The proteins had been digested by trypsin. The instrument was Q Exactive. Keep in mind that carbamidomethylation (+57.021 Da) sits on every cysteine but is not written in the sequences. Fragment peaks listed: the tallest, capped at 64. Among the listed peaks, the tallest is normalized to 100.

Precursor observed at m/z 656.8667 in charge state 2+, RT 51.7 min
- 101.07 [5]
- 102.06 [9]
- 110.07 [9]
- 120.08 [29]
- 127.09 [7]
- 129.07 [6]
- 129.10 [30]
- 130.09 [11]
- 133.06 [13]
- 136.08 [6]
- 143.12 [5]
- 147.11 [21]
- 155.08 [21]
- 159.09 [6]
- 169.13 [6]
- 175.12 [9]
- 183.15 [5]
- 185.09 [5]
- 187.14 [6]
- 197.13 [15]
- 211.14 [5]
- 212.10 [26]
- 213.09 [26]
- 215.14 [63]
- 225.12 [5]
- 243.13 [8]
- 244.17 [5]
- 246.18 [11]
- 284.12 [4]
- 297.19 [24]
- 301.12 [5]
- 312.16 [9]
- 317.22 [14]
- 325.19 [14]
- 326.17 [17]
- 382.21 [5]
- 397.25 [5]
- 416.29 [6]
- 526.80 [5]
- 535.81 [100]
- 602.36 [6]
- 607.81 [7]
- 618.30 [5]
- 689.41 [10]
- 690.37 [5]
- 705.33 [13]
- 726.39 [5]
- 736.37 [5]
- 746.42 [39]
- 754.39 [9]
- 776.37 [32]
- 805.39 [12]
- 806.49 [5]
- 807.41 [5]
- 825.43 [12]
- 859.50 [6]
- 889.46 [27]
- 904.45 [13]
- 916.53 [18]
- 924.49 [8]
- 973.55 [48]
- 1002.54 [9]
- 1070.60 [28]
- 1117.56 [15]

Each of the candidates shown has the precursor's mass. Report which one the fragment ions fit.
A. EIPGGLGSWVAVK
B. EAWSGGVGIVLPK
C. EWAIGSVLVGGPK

A, namely EIPGGLGSWVAVK.

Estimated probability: 99%
Peak identities: a1 (102.06), int(PG-CO) (127.09), y1-H2O (129.10), y1-NH3 (130.09), y1 (147.11), int(PG) (155.08), immonium W (159.09), int(IP-CO) (183.15), int(IP) (211.14), int(PGG) (212.10), a2 (215.14), b2-H2O (225.12), b2 (243.13), y2 (246.18), y3 (317.22), int(IPGG) (325.19), int(PGGLG) (382.21), y4 (416.29), y11-H2O++ (526.80), y11++ (535.81), y5 (602.36), y6 (689.41), y7 (746.42), y9 (916.53), y10 (973.55), y11 (1070.60)
Probable second peptide in the scan: VPDILASWQER (2+), giving y1 (175.12), b2 (197.13), b3 (312.16), y4 (618.30), y5 (705.33), y6 (776.37), y7 (889.46), y8 (1002.54), y9 (1117.56)